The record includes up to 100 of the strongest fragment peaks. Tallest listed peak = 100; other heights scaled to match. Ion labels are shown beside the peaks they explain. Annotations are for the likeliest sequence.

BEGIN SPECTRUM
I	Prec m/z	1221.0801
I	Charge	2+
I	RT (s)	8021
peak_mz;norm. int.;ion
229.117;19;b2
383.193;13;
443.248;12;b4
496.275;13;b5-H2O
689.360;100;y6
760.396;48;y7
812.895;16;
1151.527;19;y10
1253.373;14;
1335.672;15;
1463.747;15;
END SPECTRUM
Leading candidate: DLITAYDADGALAFEDAPGTWTK, 0.90
Elemental formula: C110H161N25O38
Calculated monoisotopic mass: 2440.1434 Da
Share of listed intensity explained: 74%
Backbone bonds with an ion: 5 of 22
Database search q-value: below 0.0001
Observed mass: 2440.146 Da
Stretches of unproven order: D1-L2, I3-T4, A5-A13, F14-D16, P18-K23

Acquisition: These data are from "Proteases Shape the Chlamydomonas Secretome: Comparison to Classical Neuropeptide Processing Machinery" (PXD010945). The sample originates from Chlamydomonas reinhardtii. Proteolysis was carried out with trypsin. The instrument used was Orbitrap Fusion.